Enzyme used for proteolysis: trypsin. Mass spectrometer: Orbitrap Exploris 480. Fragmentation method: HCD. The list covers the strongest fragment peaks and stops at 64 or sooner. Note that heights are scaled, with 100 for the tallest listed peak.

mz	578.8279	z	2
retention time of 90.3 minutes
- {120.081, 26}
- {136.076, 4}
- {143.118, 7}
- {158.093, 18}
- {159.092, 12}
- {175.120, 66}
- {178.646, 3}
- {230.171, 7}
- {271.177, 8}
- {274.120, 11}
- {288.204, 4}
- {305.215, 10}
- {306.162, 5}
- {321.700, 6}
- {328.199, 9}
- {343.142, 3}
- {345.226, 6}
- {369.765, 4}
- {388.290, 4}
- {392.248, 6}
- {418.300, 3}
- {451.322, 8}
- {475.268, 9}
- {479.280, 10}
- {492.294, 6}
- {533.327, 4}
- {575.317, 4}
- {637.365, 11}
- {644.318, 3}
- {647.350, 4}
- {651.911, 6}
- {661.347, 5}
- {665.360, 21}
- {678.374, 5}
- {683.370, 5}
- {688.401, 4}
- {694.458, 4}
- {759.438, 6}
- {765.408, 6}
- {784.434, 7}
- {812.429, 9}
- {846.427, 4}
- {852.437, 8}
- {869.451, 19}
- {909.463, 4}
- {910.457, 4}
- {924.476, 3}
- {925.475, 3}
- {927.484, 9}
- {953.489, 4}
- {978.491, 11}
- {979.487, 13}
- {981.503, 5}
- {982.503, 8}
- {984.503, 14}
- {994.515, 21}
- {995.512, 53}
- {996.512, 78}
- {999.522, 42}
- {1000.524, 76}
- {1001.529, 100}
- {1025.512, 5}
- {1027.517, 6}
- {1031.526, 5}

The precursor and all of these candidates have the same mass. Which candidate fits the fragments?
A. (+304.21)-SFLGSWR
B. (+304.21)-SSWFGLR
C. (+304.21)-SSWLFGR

Pick B, (+304.21)-SSWFGLR. b and y ions matched: 3 for A, 11 for B and 7 for C.

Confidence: very high, 99%
Explained peaks: 175.120: y1; 288.204: y2; 345.226: y3; 492.294: y4; 678.374: y5; 765.408: y6; 392.248: b1; 479.280: b2; 665.360: b3; 812.429: b4; 869.451: b5; 158.093: y1-NH3; 271.177: y2-NH3; 328.199: y3-NH3; 475.268: y4-NH3; 661.347: y5-NH3; 647.350: b3-H2O; 637.365: a3; 784.434: a4; 120.081: imm F; 159.092: imm W; 305.215: intact tag